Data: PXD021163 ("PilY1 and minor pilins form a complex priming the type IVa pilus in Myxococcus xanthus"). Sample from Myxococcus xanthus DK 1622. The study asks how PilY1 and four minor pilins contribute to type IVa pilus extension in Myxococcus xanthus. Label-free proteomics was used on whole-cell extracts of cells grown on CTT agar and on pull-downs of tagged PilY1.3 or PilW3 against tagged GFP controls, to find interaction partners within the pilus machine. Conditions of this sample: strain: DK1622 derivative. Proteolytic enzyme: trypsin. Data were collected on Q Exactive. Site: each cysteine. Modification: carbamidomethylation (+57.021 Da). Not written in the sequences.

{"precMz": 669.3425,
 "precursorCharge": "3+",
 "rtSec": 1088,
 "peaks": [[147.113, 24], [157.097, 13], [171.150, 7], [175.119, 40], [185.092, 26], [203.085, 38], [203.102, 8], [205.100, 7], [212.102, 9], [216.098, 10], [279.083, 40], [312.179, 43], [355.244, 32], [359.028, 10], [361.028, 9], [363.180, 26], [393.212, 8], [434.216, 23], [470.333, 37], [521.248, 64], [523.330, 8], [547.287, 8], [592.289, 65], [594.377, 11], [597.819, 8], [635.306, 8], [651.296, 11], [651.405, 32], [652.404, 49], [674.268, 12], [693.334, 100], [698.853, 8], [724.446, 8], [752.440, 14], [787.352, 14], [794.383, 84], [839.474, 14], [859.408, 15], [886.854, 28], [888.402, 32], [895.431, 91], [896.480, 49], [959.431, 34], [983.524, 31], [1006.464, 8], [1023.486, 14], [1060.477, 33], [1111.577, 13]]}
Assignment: VVRPAAGTSGSQTTTASAGMR
Certainty: secure, 99%
PTMs: none | Molecular formula: C80H140N28O30S | Precursor mass error: +2.3 ppm | Matched intensity: 60% | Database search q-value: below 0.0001 | Source protein: histidine kinase (MXAN_1166, Q1DD47) | Organism: Myxococcus xanthus | Neutral mass: 2005.006 Da | Stretches of unproven order: V1-R3, P4-A5, G7-T8, G19-M20
Marked peaks:
- 171.150: a(2)+
- 175.119: y(1)+
- 185.092: int TT-H2O
- 203.102: int TT
- 216.098: int SQ
- 355.244: b(3)+
- 363.180: y(3)+
- 434.216: y(4)+
- 521.248: y(5)+
- 523.330: b(5)+
- 547.287: b(12)-H2O++
- 592.289: y(6)+
- 594.377: b(6)+
- 597.819: b(13)-H2O++
- 693.334: y(7)+
- 698.853: b(15)-H2O++
- 724.446: a(8)+
- 752.440: b(8)+
- 794.383: y(8)+
- 839.474: b(9)+
- 895.431: y(9)+
- 896.480: b(10)+
- 983.524: b(11)+
- 1006.464: y(10)-NH3+
- 1023.486: y(10)+
- 1111.577: b(12)+